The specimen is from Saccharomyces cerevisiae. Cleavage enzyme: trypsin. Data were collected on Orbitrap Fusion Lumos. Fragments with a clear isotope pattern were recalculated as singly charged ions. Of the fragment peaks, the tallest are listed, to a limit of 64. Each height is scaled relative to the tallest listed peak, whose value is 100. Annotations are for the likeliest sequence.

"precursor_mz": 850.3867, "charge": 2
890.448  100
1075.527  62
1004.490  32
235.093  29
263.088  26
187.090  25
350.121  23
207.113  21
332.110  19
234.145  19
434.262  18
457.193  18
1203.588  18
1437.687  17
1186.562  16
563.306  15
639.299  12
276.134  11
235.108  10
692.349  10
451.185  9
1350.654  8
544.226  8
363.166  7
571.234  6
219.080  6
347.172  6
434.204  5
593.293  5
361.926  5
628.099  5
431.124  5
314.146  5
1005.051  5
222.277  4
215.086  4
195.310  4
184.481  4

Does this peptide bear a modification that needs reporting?
No, none.

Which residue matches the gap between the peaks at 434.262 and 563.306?
With a residue mass of 129.043, glutamate (E) matches the gap of 129.044.

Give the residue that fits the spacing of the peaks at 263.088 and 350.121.
Peak-to-peak difference 87.033; matches serine (S), residue mass 87.032.

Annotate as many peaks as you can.
int(SF-CO) at 207.113 | int(MS) at 219.080 | y2 at 234.145 | a2 at 235.093 | int(SF) at 235.108 | b2 at 263.088 | int(FQ) at 276.134 | int(QAN) at 314.146 | b3-H2O at 332.110 | int(FQA) at 347.172 | b3 at 350.121 | int(SFQ) at 363.166 | int(SFQA) at 434.204 | y4 at 434.262 | int(PTEE) at 457.193 | int(PTEES) at 544.226 | y5 at 563.306 | y11-H2O++ at 593.293 | y6 at 692.349 | y8 at 890.448 | y9 at 1004.490 | y10 at 1075.527 | y11-NH3 at 1186.562 | y11 at 1203.588 | y12 at 1350.654 | y13 at 1437.687

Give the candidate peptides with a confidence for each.
MMSFQANPTEESISK
Confidence in the match: 0.99
Could also be: none close

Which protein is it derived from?
DNA-directed RNA polymerases I, II, and III subunit RPABC1 (RPB5, P20434), residues 57 to 71.